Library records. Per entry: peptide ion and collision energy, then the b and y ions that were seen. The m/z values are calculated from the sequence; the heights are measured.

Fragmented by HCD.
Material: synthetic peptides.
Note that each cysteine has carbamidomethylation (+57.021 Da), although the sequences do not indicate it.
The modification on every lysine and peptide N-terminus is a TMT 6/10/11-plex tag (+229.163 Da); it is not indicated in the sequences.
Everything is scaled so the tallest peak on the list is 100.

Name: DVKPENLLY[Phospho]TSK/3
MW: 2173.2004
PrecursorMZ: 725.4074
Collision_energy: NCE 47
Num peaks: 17
345.197 100 b1
376.276 39 y1
401.265 27 b3++
444.266 37 b2
449.792 4 b4++
463.308 39 y2
514.313 33 b5++
564.355 36 y3
571.335 78 b6++
627.877 26 b7++
684.419 10 b8++
801.523 16 b3
807.385 15 y4
920.469 7 y5
1027.619 3 b5
1033.553 2 y6
1141.662 7 b6

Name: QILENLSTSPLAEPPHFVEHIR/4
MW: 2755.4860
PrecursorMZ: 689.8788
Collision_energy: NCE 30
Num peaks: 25
120.081 11 Imm-F
175.119 11 y1
358.229 5 b1
469.254 11 y7++
471.313 26 b2
514.612 32 y13+++
517.780 5 y8++
566.307 100 y9++
584.397 37 b3
653.373 11 y5
666.346 21 y11++
713.440 42 b4
722.888 16 y12++
771.415 95 y13++
800.441 11 y6
814.931 21 y14++
827.482 100 b5
865.455 16 y15++
908.971 21 y16++
940.567 21 b6
1027.599 16 b7
1034.553 16 y8
1131.606 79 y9
1260.648 11 y10
1331.686 5 y11

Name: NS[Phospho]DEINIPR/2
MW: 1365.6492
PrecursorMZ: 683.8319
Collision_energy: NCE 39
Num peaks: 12
175.119 47 y1
272.172 100 y2
344.213 44 b1
385.256 21 y3
499.299 20 y4
612.383 43 y5
626.238 13 b3
741.425 72 y6
755.281 24 b4
856.452 29 y7
868.365 9 b5
982.408 16 b6